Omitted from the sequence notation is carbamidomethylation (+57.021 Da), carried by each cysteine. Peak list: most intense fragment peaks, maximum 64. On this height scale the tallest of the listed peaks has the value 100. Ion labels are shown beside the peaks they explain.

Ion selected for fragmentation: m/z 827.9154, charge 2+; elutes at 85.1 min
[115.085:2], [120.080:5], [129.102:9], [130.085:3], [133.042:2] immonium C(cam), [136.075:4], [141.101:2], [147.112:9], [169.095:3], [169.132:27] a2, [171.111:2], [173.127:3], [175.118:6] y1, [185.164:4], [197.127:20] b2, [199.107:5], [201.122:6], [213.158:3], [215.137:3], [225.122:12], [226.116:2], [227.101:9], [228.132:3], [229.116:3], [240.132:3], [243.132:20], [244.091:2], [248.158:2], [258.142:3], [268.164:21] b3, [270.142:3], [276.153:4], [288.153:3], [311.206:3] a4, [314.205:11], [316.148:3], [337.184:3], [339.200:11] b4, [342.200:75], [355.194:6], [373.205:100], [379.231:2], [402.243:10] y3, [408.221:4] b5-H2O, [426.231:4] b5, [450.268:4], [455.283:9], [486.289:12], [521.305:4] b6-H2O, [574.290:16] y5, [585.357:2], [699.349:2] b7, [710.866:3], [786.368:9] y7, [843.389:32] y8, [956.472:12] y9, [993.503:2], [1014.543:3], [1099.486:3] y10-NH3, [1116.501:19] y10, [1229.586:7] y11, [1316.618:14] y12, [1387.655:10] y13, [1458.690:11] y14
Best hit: PVAASLCIGPDGDLNR [very strong]
Formula: C69H115N21O24S; Monoisotopic mass: 1653.8145 Da; Intensity explained: 41%; Bond coverage: 11 of 15; Neutral mass: 1653.816 Da; Stretches of unproven order: P1-V2, P10-D11, G12-D13, L14-N15

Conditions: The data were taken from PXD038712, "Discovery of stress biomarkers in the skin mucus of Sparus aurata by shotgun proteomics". Derived from Sparus aurata. Conditions of this sample: material: skin mucus; treatment: hypoxia. Proteins were proteolysed with trypsin. Recorded on Q Exactive.